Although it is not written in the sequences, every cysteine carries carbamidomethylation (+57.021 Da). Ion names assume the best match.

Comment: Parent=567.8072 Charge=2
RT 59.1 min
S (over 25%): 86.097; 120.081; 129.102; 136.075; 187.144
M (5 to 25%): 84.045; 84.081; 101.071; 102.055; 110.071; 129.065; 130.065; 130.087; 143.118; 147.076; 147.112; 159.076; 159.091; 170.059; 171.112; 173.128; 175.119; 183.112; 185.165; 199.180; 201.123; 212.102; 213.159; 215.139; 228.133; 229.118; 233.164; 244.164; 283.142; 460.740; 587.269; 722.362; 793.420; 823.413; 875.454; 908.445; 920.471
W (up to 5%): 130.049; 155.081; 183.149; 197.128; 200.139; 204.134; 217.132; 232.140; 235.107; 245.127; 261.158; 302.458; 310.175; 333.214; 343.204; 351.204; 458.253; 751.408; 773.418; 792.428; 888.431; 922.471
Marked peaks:
- y1, 147.11
- y3, 351.20
- y6, 722.36
- y7, 823.41
- y8, 920.47
- y8++, 460.74
- b2, 215.14
- y1-H2O, 129.10
- y1-NH3, 130.09
- b2-H2O, 197.13
- a2, 187.14
- imm(E-H2O), 84.05
- imm(K-NH3), 84.08
- imm(L/I), 86.10
- imm(E), 102.06
- imm(F), 120.08
Proposed sequence: TIPTELEGFK [secure]
Chemical formula: C52H83N11O17
Calculated monoisotopic mass: 1133.5968 Da
Explained intensity: 51%
Bond coverage: 5 of 9
Source protein: Complement component 1 Q subcomponent-binding protein, mitochondrial (100117685, A0A7M7LUB5)
Observed mass: 1133.600 Da
Order taken from the database: T1-I2, E5-E7, G8-F9

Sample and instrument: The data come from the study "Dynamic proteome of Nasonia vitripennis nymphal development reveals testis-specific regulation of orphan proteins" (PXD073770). Origin (species): Nasonia vitripennis. Proteolysis: trypsin. Mass spectrometer: Q Exactive HF.